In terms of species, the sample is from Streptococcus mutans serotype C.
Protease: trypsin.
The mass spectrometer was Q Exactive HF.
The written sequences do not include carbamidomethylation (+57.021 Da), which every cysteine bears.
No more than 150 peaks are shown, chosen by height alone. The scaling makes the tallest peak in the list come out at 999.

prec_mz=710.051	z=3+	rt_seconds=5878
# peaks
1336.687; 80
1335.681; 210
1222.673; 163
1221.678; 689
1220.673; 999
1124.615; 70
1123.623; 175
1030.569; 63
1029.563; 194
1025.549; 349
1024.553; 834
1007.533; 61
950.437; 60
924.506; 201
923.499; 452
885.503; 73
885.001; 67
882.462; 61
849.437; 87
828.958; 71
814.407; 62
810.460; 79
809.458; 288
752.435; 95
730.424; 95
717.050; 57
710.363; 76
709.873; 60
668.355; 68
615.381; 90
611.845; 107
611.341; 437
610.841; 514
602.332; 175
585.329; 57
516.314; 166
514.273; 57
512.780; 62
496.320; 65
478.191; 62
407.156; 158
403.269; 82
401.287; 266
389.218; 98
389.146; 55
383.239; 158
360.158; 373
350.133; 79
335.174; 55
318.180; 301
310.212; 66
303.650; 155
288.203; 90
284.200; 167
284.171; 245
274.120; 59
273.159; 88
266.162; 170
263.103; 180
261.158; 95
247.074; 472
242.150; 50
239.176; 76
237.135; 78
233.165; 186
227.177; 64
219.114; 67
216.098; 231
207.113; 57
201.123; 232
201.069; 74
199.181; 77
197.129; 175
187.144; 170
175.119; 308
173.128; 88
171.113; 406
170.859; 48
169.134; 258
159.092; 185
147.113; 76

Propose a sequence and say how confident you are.
IGLFAGSFDPVTNGHVDIIR
Certainty: 90%

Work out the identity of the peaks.
169.134 int. PV-CO | 171.113 b2 | 173.128 int. VT-CO | 175.119 y1 | 197.129 int. PV | 199.181 int. II-CO | 201.123 int. VT | 216.098 int. TN | 219.114 int. FA | 227.177 int. II | 233.165 int. LF-CO | 237.135 int. HV | 261.158 int. LF | 263.103 int. FD | 284.200 b3 | 288.203 y2 | 318.180 int. GLF | 350.133 int. SFD | 360.158 int. FDP | 389.218 int. GLFA | 401.287 y3 | 407.156 int. GSFD | 512.780 y9++ | 516.314 y4 | 602.332 y11-NH3++ | 610.841 y11++ | 611.341 y11++ isotope | 611.845 y11++ 2nd isotope | 615.381 y5 | 668.355 y12++ | 752.435 y6 | 809.458 y7 | 810.460 y7 isotope | 849.437 y16++ | 923.499 y8 | 924.506 y8 isotope | 1007.533 y9-NH3 | 1024.553 y9 | 1025.549 y9 isotope | 1123.623 y10 | 1220.673 y11 | 1221.678 y11 isotope | 1222.673 y11 2nd isotope

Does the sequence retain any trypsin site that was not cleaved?
Zero.

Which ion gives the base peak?
The identity of the m/z 1220.673 peak is y11: the last 11 residues (PVTNGHVDIIR), charge 1+.

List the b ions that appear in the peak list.
b2 and b3.

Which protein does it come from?
Phosphopantetheine adenylyltransferase (coaD, Q8DVH2), residues 5 to 24.